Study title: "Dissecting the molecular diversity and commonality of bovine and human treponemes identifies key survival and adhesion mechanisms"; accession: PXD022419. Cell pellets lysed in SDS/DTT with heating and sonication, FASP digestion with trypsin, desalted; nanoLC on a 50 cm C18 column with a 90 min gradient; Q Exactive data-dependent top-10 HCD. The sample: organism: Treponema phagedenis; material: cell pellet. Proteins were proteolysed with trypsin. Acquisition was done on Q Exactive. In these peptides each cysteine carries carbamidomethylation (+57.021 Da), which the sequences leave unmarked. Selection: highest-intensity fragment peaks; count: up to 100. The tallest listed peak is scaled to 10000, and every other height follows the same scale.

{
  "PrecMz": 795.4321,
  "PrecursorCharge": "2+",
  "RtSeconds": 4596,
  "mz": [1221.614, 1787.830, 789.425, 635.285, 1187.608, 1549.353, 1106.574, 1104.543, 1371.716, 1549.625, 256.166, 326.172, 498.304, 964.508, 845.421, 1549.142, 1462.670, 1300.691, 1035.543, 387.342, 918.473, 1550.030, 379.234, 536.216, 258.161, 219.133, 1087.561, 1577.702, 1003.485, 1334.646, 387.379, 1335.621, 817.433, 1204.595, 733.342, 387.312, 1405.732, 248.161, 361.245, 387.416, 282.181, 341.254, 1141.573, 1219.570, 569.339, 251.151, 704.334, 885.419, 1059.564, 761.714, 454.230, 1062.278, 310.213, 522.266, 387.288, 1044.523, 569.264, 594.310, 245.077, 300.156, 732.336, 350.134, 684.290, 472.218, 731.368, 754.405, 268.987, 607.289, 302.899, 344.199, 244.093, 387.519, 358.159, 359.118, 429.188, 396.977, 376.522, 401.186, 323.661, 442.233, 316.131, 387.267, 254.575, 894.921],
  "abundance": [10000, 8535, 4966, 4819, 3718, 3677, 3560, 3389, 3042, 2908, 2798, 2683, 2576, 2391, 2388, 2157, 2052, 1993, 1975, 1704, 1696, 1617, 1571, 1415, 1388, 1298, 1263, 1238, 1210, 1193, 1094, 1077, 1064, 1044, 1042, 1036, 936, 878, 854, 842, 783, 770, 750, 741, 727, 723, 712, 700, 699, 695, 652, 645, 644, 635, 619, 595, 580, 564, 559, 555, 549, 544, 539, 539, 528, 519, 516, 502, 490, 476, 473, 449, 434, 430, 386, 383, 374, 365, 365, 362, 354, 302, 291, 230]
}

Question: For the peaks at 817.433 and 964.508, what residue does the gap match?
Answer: It works out to 147.075, which fits phenylalanine (F) (residue mass 147.068).

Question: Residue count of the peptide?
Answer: 15 residues.

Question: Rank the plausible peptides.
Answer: IAAIDAAFREELASL
ID confidence: 0.99

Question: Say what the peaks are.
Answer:
- 219.133: y2
- 256.166: b3
- 300.156: internal-AID
- 594.310: b11++
- 817.433: y7
- 964.508: y8
- 1035.543: y9
- 1106.574: y10
- 1187.608: b11
- 1204.595: y11-NH3
- 1221.614: y11
- 1300.691: b12
- 1371.716: b13
- 1405.732: y13
Probably mixed in: WVDAYPIVSIEDPLDQNDWEGYAHITK, 4+, precursor 794.38. Ions: y2 248.161, y3 361.245, b4 472.218, y4 498.304, y5 569.339, b5 635.285, b6 732.336, y7 789.425, b7 845.421, y8 918.473, y9 1104.543, y10 1219.570